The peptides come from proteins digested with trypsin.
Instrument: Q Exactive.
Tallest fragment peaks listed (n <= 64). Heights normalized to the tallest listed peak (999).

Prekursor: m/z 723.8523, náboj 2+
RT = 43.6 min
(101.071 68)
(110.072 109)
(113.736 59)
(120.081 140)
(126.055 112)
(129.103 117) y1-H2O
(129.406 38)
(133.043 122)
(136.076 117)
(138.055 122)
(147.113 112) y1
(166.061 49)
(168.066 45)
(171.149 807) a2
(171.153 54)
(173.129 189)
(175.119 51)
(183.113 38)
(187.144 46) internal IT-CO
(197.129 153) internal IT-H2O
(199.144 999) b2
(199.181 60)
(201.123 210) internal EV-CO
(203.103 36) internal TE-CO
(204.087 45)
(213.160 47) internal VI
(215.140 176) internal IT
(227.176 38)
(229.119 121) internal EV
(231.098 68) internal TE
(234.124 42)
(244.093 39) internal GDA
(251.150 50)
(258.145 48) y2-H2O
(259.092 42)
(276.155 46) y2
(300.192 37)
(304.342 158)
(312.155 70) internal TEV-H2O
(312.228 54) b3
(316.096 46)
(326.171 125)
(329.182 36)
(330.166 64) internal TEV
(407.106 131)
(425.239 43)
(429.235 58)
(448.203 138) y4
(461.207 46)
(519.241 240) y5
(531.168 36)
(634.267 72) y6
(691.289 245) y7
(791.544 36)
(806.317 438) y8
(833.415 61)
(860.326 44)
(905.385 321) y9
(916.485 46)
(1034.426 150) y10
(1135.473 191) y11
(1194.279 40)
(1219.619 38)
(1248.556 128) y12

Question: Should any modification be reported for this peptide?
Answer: Modified: yes (deamidation on N7).

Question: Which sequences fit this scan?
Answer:
  VVITEVN[Deamidated]GDAGDEK (99%)

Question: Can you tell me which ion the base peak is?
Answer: At m/z 199.144: b2, corresponding to the first 2 residues (VV), charge 1+.

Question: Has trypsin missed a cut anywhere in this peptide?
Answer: Missed sites: 0.

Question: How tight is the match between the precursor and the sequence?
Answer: The error is +1.0 ppm, given a calculated m/z of 723.8516.